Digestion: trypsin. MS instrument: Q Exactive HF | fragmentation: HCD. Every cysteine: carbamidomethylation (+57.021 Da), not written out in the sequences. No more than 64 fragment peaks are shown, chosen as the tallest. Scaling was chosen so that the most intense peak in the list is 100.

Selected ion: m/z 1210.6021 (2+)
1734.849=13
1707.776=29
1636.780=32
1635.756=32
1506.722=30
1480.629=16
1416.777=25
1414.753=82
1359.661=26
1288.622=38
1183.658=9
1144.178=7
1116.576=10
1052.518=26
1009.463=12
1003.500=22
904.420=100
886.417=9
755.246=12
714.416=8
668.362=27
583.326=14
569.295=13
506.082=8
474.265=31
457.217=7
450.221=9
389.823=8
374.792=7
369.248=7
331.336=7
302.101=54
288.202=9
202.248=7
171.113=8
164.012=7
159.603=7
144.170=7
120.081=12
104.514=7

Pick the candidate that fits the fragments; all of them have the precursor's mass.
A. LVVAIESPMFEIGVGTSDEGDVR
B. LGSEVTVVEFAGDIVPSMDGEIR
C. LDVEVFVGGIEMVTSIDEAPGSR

Option B: LGSEVTVVEFAGDIVPSMDGEIR. b and y ions matched: 0 for A, 11 for B and 0 for C.

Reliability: secure
Peaks accounted for: 120.081 is F immonium; 171.113 is b(2); 288.202 is y(2); 302.101 is DGE internal; 474.265 is y(4); 569.295 is b(6)-H2O; 668.362 is b(7)-H2O; 886.417 is y(8)-H2O; 904.420 is y(8); 1003.500 is y(9); 1116.576 is y(10); 1288.622 is y(12); 1359.661 is y(13); 1506.722 is y(14); 1635.756 is y(15); 1734.849 is y(16)